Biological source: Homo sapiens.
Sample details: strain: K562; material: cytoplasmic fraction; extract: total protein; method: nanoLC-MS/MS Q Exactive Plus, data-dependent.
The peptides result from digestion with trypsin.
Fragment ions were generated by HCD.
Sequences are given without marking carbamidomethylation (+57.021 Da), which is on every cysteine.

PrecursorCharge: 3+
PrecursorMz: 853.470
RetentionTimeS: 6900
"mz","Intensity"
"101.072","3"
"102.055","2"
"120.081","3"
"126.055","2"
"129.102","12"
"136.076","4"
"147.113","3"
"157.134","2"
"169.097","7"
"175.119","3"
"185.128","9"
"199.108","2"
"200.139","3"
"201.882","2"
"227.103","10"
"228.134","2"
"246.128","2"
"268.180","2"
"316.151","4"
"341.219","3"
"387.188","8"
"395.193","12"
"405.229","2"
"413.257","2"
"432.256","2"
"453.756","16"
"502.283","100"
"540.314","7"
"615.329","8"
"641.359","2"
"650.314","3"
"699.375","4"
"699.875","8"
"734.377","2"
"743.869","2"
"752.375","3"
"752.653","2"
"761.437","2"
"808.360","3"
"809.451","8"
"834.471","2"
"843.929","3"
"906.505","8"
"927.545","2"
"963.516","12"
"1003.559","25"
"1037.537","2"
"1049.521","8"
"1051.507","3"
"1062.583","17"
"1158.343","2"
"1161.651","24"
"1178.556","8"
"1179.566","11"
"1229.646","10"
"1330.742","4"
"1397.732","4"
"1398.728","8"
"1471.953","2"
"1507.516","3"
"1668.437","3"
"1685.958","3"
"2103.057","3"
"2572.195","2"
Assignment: KTVSFSAIEVVPAPEPPPATPPQAK (probable)
Modifications: none; Monoisotopic mass: 2557.3792 Da; Backbone bonds with an ion: 11 of 24; Protein: Histone-lysine N-methyltransferase SETD1A (SETD1A, O15047); Protein positions: 1166-1190; Precursor neutral mass: 2557.388 Da
Marked peaks: y10^2 502.283; y10 1003.559; b11 1161.651; b10 1062.583; y9^2 453.756; b9 963.516; y1-H2O 129.102; int(PAPE) 395.193; int(PE) 227.103; y12 1229.646; int(AI) 185.128; y12^2 615.329; y9 906.505; y8 809.451; y5 540.314; int(PA) 169.097; y14 1397.732; y14^2 699.375; immonium F 120.081; immonium Q 101.072; y2-H2O 200.139; y1 147.113; int(TP) 199.108; int(AI-CO) 157.134; y8^2 405.229; immonium E 102.055; b8 834.471; y6 641.359